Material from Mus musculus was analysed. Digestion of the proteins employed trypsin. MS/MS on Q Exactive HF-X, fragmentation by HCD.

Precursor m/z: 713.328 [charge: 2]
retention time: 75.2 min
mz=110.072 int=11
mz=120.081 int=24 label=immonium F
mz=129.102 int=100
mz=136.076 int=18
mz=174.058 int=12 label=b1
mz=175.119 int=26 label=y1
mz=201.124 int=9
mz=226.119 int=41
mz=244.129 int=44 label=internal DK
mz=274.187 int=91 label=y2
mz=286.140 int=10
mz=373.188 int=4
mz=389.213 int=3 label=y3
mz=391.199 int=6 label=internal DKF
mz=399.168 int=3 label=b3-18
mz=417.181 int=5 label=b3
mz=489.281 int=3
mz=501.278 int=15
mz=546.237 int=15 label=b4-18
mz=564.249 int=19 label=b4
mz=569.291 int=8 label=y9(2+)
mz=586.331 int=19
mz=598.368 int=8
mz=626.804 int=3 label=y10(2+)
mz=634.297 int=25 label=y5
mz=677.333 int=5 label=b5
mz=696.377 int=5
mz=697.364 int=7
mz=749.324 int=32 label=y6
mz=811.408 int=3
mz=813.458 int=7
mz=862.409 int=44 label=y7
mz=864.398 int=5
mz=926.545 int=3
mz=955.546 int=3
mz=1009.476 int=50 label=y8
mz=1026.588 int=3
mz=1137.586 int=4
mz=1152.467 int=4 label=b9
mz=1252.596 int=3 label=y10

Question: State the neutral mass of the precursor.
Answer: (m/z − 1.00728) × 2 = 1424.641 Da.

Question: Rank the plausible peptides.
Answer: {"(ac)-MDKFIDNMDVR": "confident"}

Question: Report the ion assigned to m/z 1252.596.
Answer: For m/z 1252.596, the assignment is y10: the last 10 residues (DKFIDNMDVR), charge 1+.

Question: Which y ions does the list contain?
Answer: y1, y2, y3, y5, y6, y7, y8, y9 and y10.